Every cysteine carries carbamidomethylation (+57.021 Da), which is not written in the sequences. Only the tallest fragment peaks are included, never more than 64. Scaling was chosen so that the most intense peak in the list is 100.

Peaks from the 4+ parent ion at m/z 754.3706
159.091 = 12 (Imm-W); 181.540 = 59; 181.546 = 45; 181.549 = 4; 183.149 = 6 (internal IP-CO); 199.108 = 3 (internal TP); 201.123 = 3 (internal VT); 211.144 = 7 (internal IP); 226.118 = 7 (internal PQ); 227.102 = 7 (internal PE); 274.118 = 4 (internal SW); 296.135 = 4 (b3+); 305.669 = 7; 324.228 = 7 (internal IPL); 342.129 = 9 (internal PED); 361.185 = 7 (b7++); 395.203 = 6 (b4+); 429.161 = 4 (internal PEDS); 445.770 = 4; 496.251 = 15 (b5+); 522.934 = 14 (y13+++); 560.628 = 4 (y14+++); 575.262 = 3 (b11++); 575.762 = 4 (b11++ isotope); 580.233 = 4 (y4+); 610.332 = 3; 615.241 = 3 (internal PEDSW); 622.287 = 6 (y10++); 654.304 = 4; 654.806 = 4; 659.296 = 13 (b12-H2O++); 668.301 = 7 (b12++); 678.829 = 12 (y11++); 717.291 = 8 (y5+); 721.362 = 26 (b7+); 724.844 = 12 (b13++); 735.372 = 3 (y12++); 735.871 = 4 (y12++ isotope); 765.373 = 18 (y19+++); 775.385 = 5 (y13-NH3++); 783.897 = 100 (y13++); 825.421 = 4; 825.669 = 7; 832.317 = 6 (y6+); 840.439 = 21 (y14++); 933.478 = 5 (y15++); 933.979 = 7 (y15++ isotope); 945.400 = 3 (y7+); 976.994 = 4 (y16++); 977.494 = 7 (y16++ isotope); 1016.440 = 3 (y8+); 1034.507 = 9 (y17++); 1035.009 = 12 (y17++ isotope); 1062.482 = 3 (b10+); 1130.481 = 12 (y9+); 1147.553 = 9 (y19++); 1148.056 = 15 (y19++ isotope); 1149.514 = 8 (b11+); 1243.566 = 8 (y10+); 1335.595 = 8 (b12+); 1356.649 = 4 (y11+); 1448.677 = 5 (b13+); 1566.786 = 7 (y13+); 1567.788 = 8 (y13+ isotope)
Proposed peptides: {"ASHVTPQPEDSWIPLLINAIDHCMNR": 0.99}
Modifications: only the fixed ones
Formula: C131H204N38O40S2
Precursor error: -0.2 ppm
Explained intensity: 79%
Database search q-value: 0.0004
Source protein: Cyclin-D1-binding protein 1 (CCNDBP1, O95273)
Taxon: Homo sapiens
Observed mass: 3013.453 Da

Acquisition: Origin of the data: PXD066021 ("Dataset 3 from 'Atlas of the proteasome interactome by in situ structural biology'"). The sample comes from Homo sapiens. Sample conditions: strain: HCT116; material: cells; genotype: RPN11 biotin-TEV tagged knock-in; treatment: in situ SDA UV crosslinking. Cleaved with trypsin. Spectra from Orbitrap Eclipse.